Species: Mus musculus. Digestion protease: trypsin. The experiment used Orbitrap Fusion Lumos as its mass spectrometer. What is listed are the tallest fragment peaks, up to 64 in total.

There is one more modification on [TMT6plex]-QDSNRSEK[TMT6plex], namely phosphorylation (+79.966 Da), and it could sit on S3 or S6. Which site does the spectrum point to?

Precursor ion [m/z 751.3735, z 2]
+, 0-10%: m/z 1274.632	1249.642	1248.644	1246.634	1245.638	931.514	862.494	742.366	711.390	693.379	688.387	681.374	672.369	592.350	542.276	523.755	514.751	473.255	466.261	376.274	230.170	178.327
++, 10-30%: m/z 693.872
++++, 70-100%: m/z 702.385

[TMT6plex]-QDS[Phospho]NRSEK[TMT6plex], modified at S3. Modification at S3 explains y(3) at 592.350 and y(5) at 862.494; modification at S6 does not.

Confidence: 0.99
Ion assignments:
m/z 230.170: tag ion
m/z 376.274: y(1)
m/z 466.261: y(6)-H3PO4++
m/z 473.255: b(2)
m/z 514.751: b(7)-H3PO4++
m/z 542.276: b(3)-H3PO4
m/z 592.350: y(3)
m/z 702.385: precursor-H3PO4++
m/z 742.366: precursor-H2O++
m/z 862.494: y(5)
m/z 931.514: y(6)-H3PO4